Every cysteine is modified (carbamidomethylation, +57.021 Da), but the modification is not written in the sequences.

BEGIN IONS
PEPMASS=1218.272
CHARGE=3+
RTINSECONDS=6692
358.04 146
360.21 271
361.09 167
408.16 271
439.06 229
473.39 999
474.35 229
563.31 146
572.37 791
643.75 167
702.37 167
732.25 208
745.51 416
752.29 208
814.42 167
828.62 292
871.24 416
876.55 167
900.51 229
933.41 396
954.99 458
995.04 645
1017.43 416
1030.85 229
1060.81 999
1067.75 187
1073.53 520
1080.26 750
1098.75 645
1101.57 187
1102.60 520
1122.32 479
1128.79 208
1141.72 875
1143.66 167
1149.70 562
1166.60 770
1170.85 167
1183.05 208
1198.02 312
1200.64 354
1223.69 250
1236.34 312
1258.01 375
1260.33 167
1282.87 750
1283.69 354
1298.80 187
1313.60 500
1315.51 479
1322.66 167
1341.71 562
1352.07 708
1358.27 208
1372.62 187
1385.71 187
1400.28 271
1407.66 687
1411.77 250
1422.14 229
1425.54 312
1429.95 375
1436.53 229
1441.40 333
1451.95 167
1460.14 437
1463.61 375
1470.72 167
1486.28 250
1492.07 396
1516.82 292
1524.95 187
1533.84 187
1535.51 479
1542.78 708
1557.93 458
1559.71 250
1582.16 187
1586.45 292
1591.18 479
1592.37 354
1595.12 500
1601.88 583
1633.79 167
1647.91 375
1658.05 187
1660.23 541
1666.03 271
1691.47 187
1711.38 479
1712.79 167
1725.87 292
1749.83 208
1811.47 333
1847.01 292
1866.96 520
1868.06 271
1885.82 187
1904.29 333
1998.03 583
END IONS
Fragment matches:
| m/z | ion |
|---|---|
| 360.21 | y3 |
| 900.51 | y9 |
| 1128.79 | y11 |
| 1429.95 | y14 |
| 1557.93 | y15 |
| 995.04 | y19++ |
| 1060.81 | y20++ |
| 1441.40 | y27++ |
| 1101.57 | b10 |
| 1533.84 | b14 |
| 1711.38 | b32++ |
| 473.39 | y4 or b4 |
| 572.37 | y5 or b5 |
| 1411.77 | y14-H2O or b26-H2O++ |
| 1591.18 | y30++ or b30++ |
Best hit: IVPYVLSVDDLTSMMCTAVQN[Deamidated]GEVESGLAVLQGR (45%); another sequence or form (55%)
Neutral mass: 3651.794 Da

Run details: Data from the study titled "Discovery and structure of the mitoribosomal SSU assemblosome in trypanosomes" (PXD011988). This sample is of Trypanosoma brucei brucei TREU927 origin. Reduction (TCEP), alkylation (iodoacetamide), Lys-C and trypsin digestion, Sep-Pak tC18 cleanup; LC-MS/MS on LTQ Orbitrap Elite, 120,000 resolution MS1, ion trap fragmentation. Protease for the digest: trypsin. The mass spectrometer used for acquisition was LTQ Orbitrap Elite. Low-resolution MS/MS; allow 0.5 m/z on fragment masses.